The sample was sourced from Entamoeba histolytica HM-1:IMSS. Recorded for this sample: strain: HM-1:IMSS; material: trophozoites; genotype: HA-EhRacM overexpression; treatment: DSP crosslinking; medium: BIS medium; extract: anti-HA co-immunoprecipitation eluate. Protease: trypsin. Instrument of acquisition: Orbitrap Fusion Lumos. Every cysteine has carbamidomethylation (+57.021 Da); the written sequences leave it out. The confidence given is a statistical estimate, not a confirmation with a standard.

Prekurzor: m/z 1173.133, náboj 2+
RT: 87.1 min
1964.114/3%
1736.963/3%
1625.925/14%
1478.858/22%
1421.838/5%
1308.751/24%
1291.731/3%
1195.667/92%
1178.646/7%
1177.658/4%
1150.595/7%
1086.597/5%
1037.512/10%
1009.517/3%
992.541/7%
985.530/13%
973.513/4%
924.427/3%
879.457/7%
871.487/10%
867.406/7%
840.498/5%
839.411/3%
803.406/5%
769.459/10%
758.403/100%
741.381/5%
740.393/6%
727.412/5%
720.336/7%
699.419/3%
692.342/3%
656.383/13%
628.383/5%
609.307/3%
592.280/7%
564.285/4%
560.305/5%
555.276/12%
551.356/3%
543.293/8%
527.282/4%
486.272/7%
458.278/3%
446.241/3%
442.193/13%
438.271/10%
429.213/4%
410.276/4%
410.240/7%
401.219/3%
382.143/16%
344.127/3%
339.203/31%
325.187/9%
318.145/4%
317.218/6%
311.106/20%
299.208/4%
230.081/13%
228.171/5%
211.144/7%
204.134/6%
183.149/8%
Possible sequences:
1. YM[Oxidation]APLQFGIIPINIPTNEIGK (confidence 99%)
Mods: oxidation on M2
Intensity explained: 85%
Bond coverage: 14 of 20
From protein: UDP-glucose:glycoprotein glucosyltransferase, putative (EHI_015280, C4M0W6)
Protein positions: 416-436
Organism: Entamoeba histolytica
Neutral mass: 2344.251 Da
Order not shown by the fragments: Y1-M2, P4-L5, P11-I12, P15-T16, N17-E18, G20-K21
Annotation:
int(PL-CO) 183.149
y2 204.134
int(PL) 211.144
y3-H2O 299.208
b2 311.106
y3 317.218
b3-CH4SO 318.145
int(PIN) 325.187
int(PLQ) 339.203
b3 382.143
int(APLQ) 410.240
int(M[Oxidation]APL) 429.213
int(IPIN) 438.271
int(PTNE) 442.193
int(LQFG) 446.241
int(PLQF) 486.272
int(PLQFG) 543.293
int(PTNEI) 555.276
y5 560.305
a5 564.285
b5 592.280
a6 692.342
b6 720.336
y7-H2O 740.393
y7-NH3 741.381
y7 758.403
b7-CH4SO 803.406
a7 839.411
b7 867.406
y8 871.487
b8 924.427
b9-CH4SO 973.513
y9 985.530
a9 1009.517
b9 1037.512
b10-CH4SO 1086.597
b10 1150.595
y11-H2O 1177.658
y11-NH3 1178.646
y11 1195.667
y12-NH3 1291.731
y12 1308.751
y13 1421.838
y14 1478.858
y15 1625.925
y16-NH3 1736.963
y18 1964.114